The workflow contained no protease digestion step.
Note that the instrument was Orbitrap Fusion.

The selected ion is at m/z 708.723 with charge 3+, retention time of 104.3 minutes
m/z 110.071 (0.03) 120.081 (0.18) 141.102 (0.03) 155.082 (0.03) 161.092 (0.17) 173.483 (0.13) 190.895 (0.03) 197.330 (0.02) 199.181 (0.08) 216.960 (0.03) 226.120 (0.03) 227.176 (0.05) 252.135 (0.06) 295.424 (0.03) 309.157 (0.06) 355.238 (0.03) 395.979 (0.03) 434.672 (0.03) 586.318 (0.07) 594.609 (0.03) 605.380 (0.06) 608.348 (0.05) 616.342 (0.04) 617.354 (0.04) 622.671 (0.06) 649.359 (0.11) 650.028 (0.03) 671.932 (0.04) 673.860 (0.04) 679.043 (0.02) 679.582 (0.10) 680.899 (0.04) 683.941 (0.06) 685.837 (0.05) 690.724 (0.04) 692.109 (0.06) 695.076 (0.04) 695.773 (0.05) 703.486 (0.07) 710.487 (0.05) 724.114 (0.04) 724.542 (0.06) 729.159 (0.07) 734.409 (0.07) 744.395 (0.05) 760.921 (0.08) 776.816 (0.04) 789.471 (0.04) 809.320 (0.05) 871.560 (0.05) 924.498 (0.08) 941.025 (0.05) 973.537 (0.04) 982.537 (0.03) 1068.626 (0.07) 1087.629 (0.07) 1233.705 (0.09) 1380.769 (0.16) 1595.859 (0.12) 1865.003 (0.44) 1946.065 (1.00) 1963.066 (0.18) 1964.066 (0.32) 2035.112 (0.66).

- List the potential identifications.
  LLLGAHPSPLSFFSAGPATVAA (confidence 0.99)

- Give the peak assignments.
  {"110.07": "imm H", "120.08": "imm F", "155.08": "int(GP)", "161.09": "y2", "199.18": "a2", "226.12": "int(AGP)", "227.18": "b2", "586.32": "y7", "605.38": "b6", "608.35": "b12-18(2+)", "617.35": "b12(2+)", "734.41": "b14(2+)", "744.40": "y9", "760.92": "b15-18(2+)", "789.47": "b8", "973.54": "b20-18(2+)", "982.54": "b20(2+)", "1068.63": "b11-18", "1233.71": "b12", "1380.77": "b13", "1595.86": "b16", "1865.00": "b19", "1946.07": "b20-18", "1964.07": "b20", "2035.11": "b21"}

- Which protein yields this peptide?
  Transmembrane protein 87A (TMEM87A, Q8NBN3), residues 15 to 36.

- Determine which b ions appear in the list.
  b2, b6, b8, b12, b13, b14, b16, b19, b20 and b21.

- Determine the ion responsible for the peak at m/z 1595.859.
  m/z 1595.859, ion b16, the first 16 residues (LLLGAHPSPLSFFSAG), charge 1+.

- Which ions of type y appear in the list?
  y2, y7 and y9.